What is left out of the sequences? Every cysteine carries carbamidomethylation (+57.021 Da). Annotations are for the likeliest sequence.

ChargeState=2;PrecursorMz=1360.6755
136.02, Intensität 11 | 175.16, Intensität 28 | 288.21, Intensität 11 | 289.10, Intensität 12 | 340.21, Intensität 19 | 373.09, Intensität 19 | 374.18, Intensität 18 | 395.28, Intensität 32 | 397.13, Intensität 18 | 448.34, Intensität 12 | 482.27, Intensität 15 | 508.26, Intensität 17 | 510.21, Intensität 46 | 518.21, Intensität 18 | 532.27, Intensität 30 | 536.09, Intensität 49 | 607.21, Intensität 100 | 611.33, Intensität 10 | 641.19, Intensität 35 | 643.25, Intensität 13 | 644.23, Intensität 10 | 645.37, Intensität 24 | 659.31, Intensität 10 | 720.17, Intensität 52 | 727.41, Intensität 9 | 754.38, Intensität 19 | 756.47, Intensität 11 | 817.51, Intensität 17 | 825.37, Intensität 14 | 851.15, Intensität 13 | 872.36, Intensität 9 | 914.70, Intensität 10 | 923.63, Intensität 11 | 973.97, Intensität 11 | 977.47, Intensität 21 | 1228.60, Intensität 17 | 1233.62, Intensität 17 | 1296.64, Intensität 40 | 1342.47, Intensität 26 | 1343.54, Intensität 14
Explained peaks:
mz,ion
532.27,y5
175.16,y1
645.37,y6
977.47,y9
374.18,y3
817.51,y8
1233.62,y11
1228.60,y22(2+)
643.25,b6-18
923.63,y16(2+)
756.47,b7-18
973.97,y17(2+)
914.70,y16-18(2+)
Best match: YTPLEGLTHSQFIQQCATISAAQR
Match confidence: 0.90
Error: -0.9 ppm
Explained intensity: 26%
Cleavages seen: 10 of 23
Precursor neutral mass: 2719.336 Da

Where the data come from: The sample was sourced from Salmonella phage SPN3US. Sample details: material: cells; medium: M9CA medium with glucose. The proteins had been digested by trypsin. Instrument of acquisition: Orbitrap Fusion Lumos. Fragment tolerance: 0.5 m/z.